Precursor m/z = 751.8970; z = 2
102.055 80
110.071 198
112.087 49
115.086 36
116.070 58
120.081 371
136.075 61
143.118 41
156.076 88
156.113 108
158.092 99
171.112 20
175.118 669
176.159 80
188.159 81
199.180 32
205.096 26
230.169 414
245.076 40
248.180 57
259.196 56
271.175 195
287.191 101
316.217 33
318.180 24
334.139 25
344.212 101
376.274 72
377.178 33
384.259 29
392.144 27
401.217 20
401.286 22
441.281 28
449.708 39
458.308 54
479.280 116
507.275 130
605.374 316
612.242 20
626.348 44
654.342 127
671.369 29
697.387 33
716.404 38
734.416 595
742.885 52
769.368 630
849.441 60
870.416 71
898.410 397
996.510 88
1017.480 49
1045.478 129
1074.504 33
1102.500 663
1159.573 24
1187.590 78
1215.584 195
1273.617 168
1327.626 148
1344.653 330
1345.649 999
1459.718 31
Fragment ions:
| m/z | ion |
|---|---|
| 175.12 | y1+ |
| 401.29 | y3+ |
| 458.31 | y4+ |
| 605.37 | y5+ |
| 734.42 | y6+ |
| 849.44 | y7+ |
| 996.51 | y8+ |
| 1159.57 | y9+ |
| 287.19 | b1+ |
| 344.21 | b2+ |
| 507.28 | b3+ |
| 654.34 | b4+ |
| 769.37 | b5+ |
| 898.41 | b6+ |
| 1045.48 | b7+ |
| 1102.50 | b8+ |
| 1215.58 | b9+ |
| 158.09 | y1-NH3+ |
| 271.18 | y2-NH3+ |
| 384.26 | y3-NH3+ |
| 441.28 | y4-NH3+ |
| 716.40 | y6-H2O+ |
| 259.20 | a1+ |
| 316.22 | a2+ |
| 479.28 | a3+ |
| 626.35 | a4+ |
| 870.42 | a6+ |
| 1017.48 | a7+ |
| 1074.50 | a8+ |
| 1187.59 | a9+ |
| 742.89 | parent-H2O++ |
| 143.12 | int GI-CO |
| 171.11 | int GI |
| 205.10 | int FG |
| 245.08 | int DE |
| 318.18 | int FGI |
| 334.14 | int EFG |
| 392.14 | int FDE |
| 102.06 | E immonium |
| 112.09 | R-NH3 immonium |
| 120.08 | F immonium |
| 136.08 | Y immonium |
| 230.17 | whole tag |
Proposed sequence: (tmt)-GGYFDEFGIIR, probability 99%
Formula: C68[13C]4H104N15[15N]O19
Precursor mass error: +1.7 ppm
Intensity explained: 71%
Backbone bonds with an ion: 10 of 10
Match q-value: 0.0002
Observed mass: 1501.779 Da

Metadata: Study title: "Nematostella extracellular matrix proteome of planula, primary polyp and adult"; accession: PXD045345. Taxon: Nematostella vectensis. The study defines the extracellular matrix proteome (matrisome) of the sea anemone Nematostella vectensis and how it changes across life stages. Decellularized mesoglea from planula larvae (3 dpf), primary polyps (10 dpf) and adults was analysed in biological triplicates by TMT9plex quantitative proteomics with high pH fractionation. Proteins were subjected to digestion with trypsin. Instrument used: Q Exactive.